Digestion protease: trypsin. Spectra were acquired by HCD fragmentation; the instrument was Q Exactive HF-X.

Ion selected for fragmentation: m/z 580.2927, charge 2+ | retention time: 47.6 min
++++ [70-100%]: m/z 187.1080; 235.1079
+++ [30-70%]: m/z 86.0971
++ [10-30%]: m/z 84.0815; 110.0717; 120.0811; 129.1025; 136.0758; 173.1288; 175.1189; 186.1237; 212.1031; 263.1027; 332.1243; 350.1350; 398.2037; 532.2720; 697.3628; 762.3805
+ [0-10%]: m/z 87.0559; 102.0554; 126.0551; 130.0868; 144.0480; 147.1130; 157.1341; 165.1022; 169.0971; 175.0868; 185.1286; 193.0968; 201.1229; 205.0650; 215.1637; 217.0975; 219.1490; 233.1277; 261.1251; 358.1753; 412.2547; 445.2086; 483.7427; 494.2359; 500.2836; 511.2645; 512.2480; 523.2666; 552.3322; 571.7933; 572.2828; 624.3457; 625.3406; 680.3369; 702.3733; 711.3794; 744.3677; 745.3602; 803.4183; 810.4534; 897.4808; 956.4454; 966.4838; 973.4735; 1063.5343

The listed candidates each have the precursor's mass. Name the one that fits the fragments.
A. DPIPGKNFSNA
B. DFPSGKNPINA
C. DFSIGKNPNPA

Answer: C

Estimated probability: 0.99
Assigned peaks: 187.1080 [y2], 398.2037 [y4], 512.2480 [y5], 697.3628 [y7], 810.4534 [y8], 897.4808 [y9], 263.1027 [b2], 350.1350 [b3], 762.3805 [b7], 973.4735 [b9], 169.0971 [y2-H2O], 680.3369 [y7-NH3], 332.1243 [b3-H2O], 445.2086 [b4-H2O], 744.3677 [b7-H2O], 956.4454 [b9-NH3], 235.1079 [a2], 173.1288 [int. SI-CO], 186.1237 [int. GK], 201.1229 [int. SI], 212.1031 [int. NP], 84.0815 [imm(K-NH3)], 86.0971 [imm(L/I)], 87.0559 [imm(N)], 120.0811 [imm(F)]